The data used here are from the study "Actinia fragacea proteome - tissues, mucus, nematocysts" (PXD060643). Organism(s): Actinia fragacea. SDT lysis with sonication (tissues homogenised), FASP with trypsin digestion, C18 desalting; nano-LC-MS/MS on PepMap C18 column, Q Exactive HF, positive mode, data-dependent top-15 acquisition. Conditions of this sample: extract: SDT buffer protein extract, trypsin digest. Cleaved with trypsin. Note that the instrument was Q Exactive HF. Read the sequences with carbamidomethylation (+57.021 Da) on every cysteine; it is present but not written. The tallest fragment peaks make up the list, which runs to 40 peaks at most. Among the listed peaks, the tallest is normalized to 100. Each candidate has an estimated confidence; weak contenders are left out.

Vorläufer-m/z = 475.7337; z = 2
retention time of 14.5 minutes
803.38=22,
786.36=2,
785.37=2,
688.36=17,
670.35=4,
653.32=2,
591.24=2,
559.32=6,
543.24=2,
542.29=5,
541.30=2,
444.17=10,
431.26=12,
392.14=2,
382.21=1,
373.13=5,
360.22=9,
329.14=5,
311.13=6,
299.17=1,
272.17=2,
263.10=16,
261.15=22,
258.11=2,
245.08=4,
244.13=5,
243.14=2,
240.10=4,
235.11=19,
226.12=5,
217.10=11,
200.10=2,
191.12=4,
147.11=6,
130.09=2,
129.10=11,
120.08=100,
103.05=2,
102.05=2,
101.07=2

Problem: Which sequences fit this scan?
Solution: FDEQAVNK - 0.99

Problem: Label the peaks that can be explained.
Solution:
imm Q: 101.07
imm E: 102.05
imm F: 120.08
y1-H2O: 129.10
y1-NH3: 130.09
y1: 147.11
internal QA: 200.10
a2: 235.11
internal EQ-H2O: 240.10
y2-H2O: 243.14
y2-NH3: 244.13
internal DE: 245.08
internal EQ: 258.11
y2: 261.15
b2: 263.10
internal QAV: 299.17
internal EQA-H2O: 311.13
internal EQA: 329.14
y3: 360.22
internal DEQ: 373.13
b3: 392.14
y4: 431.26
internal DEQA: 444.17
y5-NH3: 542.29
y5: 559.32
b5: 591.24
y6-H2O: 670.35
y6: 688.36
y7-H2O: 785.37
y7-NH3: 786.36
y7: 803.38

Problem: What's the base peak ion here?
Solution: m/z 120.08 is due to imm F, that is, the immonium ion of phenylalanine.

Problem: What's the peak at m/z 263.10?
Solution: m/z: 263.10 | Ion: b2 | Description: the first 2 residues (FD), charge 1+